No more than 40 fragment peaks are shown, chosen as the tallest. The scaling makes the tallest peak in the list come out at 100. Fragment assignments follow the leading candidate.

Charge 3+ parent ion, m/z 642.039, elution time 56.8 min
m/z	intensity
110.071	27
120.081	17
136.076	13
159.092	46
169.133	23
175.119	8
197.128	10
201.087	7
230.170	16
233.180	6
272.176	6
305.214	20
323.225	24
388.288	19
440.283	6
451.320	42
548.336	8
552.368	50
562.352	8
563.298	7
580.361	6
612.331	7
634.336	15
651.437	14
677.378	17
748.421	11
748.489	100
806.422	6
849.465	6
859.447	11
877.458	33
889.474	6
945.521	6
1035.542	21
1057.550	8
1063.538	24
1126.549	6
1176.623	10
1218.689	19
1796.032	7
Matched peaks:
imm(W): 159.09
internal PV-CO: 169.13
internal PV: 197.13
b2: 201.09
tag ion: 305.21
y1: 451.32
internal DK(+304.21): 548.34
y2: 552.37
internal K(+304.21)E: 562.35
y3: 651.44
internal EDK(+304.21): 677.38
b4: 748.42
y4: 748.49
internal EDK(+304.21)E: 806.42
a5: 849.47
b5-H2O: 859.45
b5: 877.46
a6: 1035.54
b6: 1063.54
b7: 1176.62
Match: AEDK(+304.21)EWIPVTK(+304.21)
P(correct): 99%
Other contenders: -
Formula: C76[13C]14H144N16[15N]4O25 | Calculated monoisotopic mass: 1923.0963 Da | Bonds covered: 8 of 10 | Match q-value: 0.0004 | Neutral mass: 1923.095 Da | Order taken from the database: A1-E2, D3-K4

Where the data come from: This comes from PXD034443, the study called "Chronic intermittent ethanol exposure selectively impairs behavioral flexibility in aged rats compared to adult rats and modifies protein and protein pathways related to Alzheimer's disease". Organism: Rattus norvegicus. Sample details: material: hippocampus; time: young adult (8 weeks old at start); tmt mix: ethanol gavage and water gavage rats; fraction: 23. Digestion enzyme: trypsin. The instrument used was Q Exactive HF.